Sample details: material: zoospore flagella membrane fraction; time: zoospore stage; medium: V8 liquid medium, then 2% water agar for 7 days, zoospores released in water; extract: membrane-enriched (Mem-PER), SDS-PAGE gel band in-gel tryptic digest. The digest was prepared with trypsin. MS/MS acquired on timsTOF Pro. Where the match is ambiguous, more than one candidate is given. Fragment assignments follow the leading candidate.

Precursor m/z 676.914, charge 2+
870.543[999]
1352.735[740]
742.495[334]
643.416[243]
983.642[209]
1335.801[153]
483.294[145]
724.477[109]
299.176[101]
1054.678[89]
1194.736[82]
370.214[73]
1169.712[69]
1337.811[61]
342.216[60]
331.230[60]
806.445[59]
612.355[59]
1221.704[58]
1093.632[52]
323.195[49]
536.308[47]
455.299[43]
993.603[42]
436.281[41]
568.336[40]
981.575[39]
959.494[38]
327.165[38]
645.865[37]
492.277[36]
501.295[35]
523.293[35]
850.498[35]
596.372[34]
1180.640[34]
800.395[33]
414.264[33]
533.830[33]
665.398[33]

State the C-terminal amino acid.
Lysine (K)

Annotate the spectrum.
331.230 y3, 643.416 y6, 742.495 y7, 870.543 y8, 983.642 y9, 1054.678 y10, 299.176 b3, 370.214 b4, 483.294 b5, 1093.632 b11, 342.216 a4, 455.299 a5

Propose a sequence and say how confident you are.
1) LANAIQVAQLALK | almost certain, 99%

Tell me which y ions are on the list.
y3, y6, y7, y8, y9 and y10.

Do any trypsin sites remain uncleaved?
There are none.